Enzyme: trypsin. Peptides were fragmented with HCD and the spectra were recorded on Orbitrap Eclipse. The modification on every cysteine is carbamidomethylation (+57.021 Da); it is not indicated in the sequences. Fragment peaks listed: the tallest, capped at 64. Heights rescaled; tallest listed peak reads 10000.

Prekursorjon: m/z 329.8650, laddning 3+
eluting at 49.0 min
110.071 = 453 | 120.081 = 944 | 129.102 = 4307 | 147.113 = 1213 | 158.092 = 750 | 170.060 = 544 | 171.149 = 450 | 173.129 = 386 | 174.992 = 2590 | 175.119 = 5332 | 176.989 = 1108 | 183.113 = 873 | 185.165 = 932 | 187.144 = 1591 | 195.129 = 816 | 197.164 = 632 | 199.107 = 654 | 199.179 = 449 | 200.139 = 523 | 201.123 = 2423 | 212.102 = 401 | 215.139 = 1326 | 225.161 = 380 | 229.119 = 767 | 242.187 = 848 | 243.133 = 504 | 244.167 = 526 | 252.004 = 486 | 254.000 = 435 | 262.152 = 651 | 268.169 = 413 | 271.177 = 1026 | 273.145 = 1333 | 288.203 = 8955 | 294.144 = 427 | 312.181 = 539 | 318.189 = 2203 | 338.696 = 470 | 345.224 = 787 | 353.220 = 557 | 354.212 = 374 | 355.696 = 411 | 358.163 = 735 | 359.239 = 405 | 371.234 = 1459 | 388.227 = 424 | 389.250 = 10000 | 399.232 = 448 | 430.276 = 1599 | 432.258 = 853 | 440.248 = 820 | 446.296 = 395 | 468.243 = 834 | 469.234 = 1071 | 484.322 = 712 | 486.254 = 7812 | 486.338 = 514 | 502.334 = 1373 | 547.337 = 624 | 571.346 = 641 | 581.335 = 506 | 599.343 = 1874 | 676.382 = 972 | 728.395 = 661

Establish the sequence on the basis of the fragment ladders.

The precursor at m/z 329.8650 with charge 3+ has a neutral mass of 986.573 Da.

From a start of water plus a proton (19.018), the y ions read from the C-terminal end:
y1 175.119: +156.101 = R
y2 288.203: +113.084 = L/I
y3 389.250: +101.047 = T
y4 502.334: +113.084 = L/I
Gap between the last y ion and the whole peptide (MH+): 485.25 = a gap of unknown composition

b fragments, read from the N-terminus, starting with one proton (1.007):
b2 242.187: +241.180 = possibly K + L/I (order not shown)
b3 371.234: +129.047 = E
b4 486.254: +115.020 = D
b5 599.343: +113.089 = L/I
End of the b ladder to MH+ - H2O: 370.23 = a gap of unknown composition

Sequence with mass gaps: [241.180 Da]EDLTLR. L = Leu or Ile.

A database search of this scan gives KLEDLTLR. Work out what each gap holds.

The gap of 241.180 is KL, calculated 241.179.
The whole peptide comes to 986.576 Da, against 986.573 measured.

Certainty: confident
Explained peaks:
m/z 175.119: y1
m/z 288.203: y2
m/z 389.250: y3
m/z 195.129: y3^2
m/z 502.334: y4
m/z 242.187: b2
m/z 371.234: b3
m/z 486.254: b4
m/z 599.343: b5
m/z 158.092: y1-17
m/z 271.177: y2-17
m/z 484.322: y4-18
m/z 728.395: y6-18
m/z 225.161: b2-17
m/z 353.220: b3-18
m/z 468.243: b4-18
m/z 469.234: b4-17
m/z 581.335: b5-18
m/z 571.346: a5
m/z 187.144: int. LT-28
m/z 201.123: int. DL-28
m/z 215.139: int. LT
m/z 229.119: int. DL
m/z 243.133: int. LE
m/z 358.163: int. LED